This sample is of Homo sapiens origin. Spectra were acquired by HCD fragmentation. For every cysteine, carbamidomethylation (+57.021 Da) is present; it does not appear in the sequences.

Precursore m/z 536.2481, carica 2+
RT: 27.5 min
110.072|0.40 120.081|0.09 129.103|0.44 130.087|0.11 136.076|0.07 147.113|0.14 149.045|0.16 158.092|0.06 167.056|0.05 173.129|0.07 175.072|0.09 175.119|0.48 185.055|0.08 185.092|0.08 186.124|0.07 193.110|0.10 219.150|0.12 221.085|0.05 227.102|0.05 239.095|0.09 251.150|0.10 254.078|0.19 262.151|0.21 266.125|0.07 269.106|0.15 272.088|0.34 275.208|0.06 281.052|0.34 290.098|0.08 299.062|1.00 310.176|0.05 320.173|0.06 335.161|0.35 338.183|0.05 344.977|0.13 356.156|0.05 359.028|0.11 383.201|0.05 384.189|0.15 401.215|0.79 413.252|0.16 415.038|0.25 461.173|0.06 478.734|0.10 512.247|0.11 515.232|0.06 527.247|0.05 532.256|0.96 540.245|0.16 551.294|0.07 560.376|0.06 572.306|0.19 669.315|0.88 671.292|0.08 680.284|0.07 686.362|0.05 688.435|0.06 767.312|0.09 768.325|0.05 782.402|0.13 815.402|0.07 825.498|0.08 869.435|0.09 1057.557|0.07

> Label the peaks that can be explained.
110.07 is immonium H, 158.09 is y1-NH3, 175.07 is a2, 175.12 is y1, 185.06 is b2-H2O, 227.10 is internal-PE, 251.15 is internal-LH, 269.11 is internal-HM, 272.09 is b3-H2O, 290.10 is b3, 320.17 is internal-SLH-H2O, 335.16 is y5++, 338.18 is internal-SLH, 383.20 is y3-H2O, 384.19 is y3-NH3, 401.22 is y3, 478.73 is y8++, 512.25 is a5, 515.23 is y4-NH3, 527.25 is precursor-H2O++, 532.26 is y4, 540.25 is b5, 669.32 is y5, 671.29 is b6, 768.33 is b7, 782.40 is y6, 869.44 is y7

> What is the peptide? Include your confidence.
DSSLHMPER, probability 99%

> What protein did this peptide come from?
Myb-binding protein 1A (MYBBP1A, Q9BQG0), residues 435 to 443.

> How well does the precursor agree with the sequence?
By calculation the m/z is 536.2480, which means an error of +0.1 ppm.